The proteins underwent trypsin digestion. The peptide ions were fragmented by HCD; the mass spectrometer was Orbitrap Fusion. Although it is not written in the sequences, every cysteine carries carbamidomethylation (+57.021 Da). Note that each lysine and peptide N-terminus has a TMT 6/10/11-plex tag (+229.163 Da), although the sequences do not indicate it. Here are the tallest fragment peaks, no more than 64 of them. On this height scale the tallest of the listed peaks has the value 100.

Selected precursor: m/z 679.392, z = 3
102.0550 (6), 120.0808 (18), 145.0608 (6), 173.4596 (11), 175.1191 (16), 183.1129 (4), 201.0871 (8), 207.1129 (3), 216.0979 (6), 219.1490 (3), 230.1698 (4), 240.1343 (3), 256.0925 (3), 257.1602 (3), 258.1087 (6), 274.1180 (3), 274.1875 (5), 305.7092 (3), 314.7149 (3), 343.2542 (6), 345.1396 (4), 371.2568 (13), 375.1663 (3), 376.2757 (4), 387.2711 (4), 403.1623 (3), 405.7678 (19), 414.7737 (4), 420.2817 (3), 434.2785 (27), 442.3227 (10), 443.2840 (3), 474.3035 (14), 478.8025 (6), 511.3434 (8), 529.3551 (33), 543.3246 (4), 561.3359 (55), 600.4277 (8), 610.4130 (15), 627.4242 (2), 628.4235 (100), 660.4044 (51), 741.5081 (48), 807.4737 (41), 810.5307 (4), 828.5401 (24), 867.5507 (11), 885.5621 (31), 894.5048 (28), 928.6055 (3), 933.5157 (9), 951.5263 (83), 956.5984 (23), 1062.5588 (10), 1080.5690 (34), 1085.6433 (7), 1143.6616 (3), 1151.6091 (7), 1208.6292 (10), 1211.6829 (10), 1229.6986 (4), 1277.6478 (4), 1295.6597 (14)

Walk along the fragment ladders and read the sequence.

With m/z 679.392 and charge 3+, the precursor has a neutral mass of 2035.154 Da.

We read the y series from the C-terminus, starting from water plus a proton (19.018):
y1 175.1191: +156.1013 = R
y2 274.1875: +99.0684 = V
y3 387.2711: +113.0836 = L/I
y4 474.3035: +87.0324 = S
y5 561.3359: +87.0324 = S
y6 660.4044: +99.0685 = V
y7 807.4737: +147.0693 = F
y8 894.5048: +87.0311 = S
y9 951.5263: +57.0215 = G
y10 1080.5690: +129.0427 = E
y11 1151.6091: +71.0401 = A
y12 1208.6292: +57.0201 = G
y13 1295.6597: +87.0305 = S
What is left from the last y ion to MH+: 740.50 = a gap, not read here

Reading from the N-terminal end, the b series starts at a proton (1.007):
b1 343.2542: +342.2469 = L/I with the terminal +229.16
b2 442.3227: +99.0685 = V
b3 529.3551: +87.0324 = S
b4 628.4235: +99.0684 = V
b5 741.5081: +113.0846 = L/I
b6 828.5401: +87.0320 = S
b7 885.5621: +57.0220 = G
b8 956.5984: +71.0363 = A
b9 1085.6433: +129.0449 = E
b11 1229.6986: +144.0553 = possibly G + S

The assignment is LVSVLSGAEGSFVSSLVR, and calculation gives its mass as 2035.152 Da. Caveat: nothing in these steps tells L from I.

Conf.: 99%
Marked peaks:
102.06 → immonium E
120.08 → immonium F
145.06 → internal SG
175.12 → y1
201.09 → internal AE
216.10 → internal SGA
230.17 → cleaved tag
257.16 → y2-NH3
258.11 → internal GAE
274.19 → y2
343.25 → b1
345.14 → internal SGAE
387.27 → y3
442.32 → b2
474.30 → y4
511.34 → b3-H2O
529.36 → b3
543.32 → y5-H2O
561.34 → y5
600.43 → a4
610.41 → b4-H2O
628.42 → b4
660.40 → y6
741.51 → b5
807.47 → y7
810.53 → b6-H2O
828.54 → b6
867.55 → b7-H2O
885.56 → b7
894.50 → y8
928.61 → a8
933.52 → y9-H2O
951.53 → y9
956.60 → b8
1062.56 → y10-H2O
1080.57 → y10
1085.64 → b9
1151.61 → y11
1208.63 → y12
1211.68 → b11-H2O
1229.70 → b11
1277.65 → y13-H2O
1295.66 → y13